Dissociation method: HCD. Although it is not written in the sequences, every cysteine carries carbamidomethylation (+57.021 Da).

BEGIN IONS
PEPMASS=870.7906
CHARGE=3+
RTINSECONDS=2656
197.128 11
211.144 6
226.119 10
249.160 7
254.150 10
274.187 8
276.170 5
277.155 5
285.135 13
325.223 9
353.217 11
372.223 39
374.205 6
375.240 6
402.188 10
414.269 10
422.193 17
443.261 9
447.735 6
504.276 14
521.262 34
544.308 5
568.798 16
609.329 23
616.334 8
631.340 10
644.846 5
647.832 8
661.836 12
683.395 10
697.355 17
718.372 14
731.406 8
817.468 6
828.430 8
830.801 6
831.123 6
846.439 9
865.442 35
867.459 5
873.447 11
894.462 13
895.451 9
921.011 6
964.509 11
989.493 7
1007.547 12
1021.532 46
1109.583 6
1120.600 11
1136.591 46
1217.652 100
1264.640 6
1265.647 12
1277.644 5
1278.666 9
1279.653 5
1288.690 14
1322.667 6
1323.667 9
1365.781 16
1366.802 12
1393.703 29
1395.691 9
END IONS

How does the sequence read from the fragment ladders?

Precursor record: m/z 870.7906 | charge 3+ | neutral mass 2609.350 Da.

We read the y series from the C-terminus, starting from water plus a proton (19.018):
y 372.223: +353.205 = unidentified residues
y 443.261: +71.038 = A
y 544.308: +101.047 = T
y 631.340: +87.032 = S
y 718.372: +87.032 = S
y 865.442: +147.070 = F
y 964.509: +99.067 = V
y 1021.532: +57.023 = G
y 1120.600: +99.068 = V
y 1217.652: +97.052 = P
y 1288.690: +71.038 = A
Step from the final y ion to the whole peptide (MH+): 1321.67 = unidentified residues

From the N-terminus, the b series, with one proton (1.007) as its origin:
b2 285.135: +284.128 = possibly F + H (order not shown)
b3 422.193: +137.058 = H
b4 521.262: +99.069 = V
b6 731.406: +210.144 = possibly L/I + P (order not shown)
b7 894.462: +163.056 = Y
b8 1007.547: +113.085 = L/I
b9 1136.591: +129.044 = E
b10 1322.667: +186.076 = W
b11 1393.703: +71.036 = A

Result: [284.128 Da]HV[210.144 Da]YLEWAPVGVFSSTA[353.205 Da], incomplete where a mass is shown. L = Leu or Ile.

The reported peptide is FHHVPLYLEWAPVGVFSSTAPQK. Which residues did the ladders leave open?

FH weighs 284.127, for the gap of 284.128.
PL weighs 210.137, for the gap of 210.144.
PQK weighs 353.206, for the gap of 353.205.
Peptide mass: 2609.343 Da (calculated).

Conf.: firm, 99%
Peak assignments:
197.13: internal-VP
211.14: internal-PL
226.12: internal-PQ
249.16: internal-LY-CO
254.15: internal-PVG
277.16: internal-LY
285.14: b2
353.22: internal-PVGV
372.22: y3
374.21: internal-PLY
422.19: b3
443.26: y4
447.74: b7²⁺
504.28: b8²⁺
521.26: b4
544.31: y5
568.80: b9²⁺
609.33: y12²⁺
616.33: internal-PLYLE
631.34: y6
644.85: y13²⁺
661.84: b10²⁺
697.36: b11²⁺
718.37: y7
731.41: b6
865.44: y8
894.46: b7
964.51: y9
1007.55: b8
1021.53: y10
1120.60: y11
1136.59: b9
1217.65: y12
1288.69: y13
1322.67: b10
1323.67: b10 iso1
1393.70: b11